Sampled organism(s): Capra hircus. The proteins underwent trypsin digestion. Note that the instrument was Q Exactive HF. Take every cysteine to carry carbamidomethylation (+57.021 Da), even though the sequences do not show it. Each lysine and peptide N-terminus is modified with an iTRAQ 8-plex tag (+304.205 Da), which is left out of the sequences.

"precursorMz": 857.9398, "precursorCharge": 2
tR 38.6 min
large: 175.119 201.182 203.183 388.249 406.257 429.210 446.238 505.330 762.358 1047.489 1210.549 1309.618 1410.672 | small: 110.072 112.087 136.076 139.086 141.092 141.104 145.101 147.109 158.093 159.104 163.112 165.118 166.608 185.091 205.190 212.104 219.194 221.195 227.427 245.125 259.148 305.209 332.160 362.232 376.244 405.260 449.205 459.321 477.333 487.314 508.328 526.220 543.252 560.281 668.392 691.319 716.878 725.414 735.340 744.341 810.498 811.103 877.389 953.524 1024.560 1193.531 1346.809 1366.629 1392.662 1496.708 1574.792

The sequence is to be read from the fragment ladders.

Precursor m/z 857.9398 at 2+ works out to 1713.865 Da neutral mass.

y series, C-terminal residue first, counted from water plus a proton (19.018):
y1 175.119: +156.101 = R
y ion 446.238: +271.119 = possibly D + R
y ion 560.281: +114.043 = N
y ion 691.319: +131.038 = M
y ion 762.358: +71.039 = A
y ion 877.389: +115.031 = D
y ion 1047.489: +170.100 = possibly A + V, or G + L/I
y ion 1210.549: +163.060 = Y
y ion 1309.618: +99.069 = V
From the final y ion to the whole peptide (MH+): 405.25 = T with the terminal +304.21

Reading the b ions from the N-terminus, with a proton (1.007) as the start:
b1 406.257: +405.250 = T with the terminal +304.21
b2 505.330: +99.073 = V
b3 668.392: +163.062 = Y
b4 725.414: +57.022 = G
b6 953.524: +228.110 = possibly D + L/I, or E + V, or M + P
b7 1024.560: +71.036 = A

From b 725.414, y 877.389 and the neutral mass: 113.08 = L/I

The steps fix TVYGLDAMN{271.119}R, where a mass stands for residues that they leave open. Mass does not tell L from I, so L stands for either.

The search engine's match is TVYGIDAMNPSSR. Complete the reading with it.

271.119 Da is PSS, whose residues add up to 271.117.
The whole peptide comes to 1713.866 Da, against 1713.865 measured.

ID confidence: 99%
Fragment ions: 175.119 y1; 446.238 y4; 560.281 y5; 691.319 y6; 762.358 y7; 877.389 y8; 1047.489 y10; 1210.549 y11; 1309.618 y12; 406.257 b1; 505.330 b2; 668.392 b3; 725.414 b4; 953.524 b6; 1024.560 b7; 158.093 y1-NH3; 245.125 y2-NH3; 332.160 y3-NH3; 429.210 y4-NH3; 543.252 y5-NH3; 744.341 y7-H2O; 1193.531 y11-NH3; 487.314 b2-H2O; 477.333 a2; 185.091 internal PS; 212.104 internal NP; 449.205 internal YGID; 112.087 immonium R-NH3; 136.076 immonium Y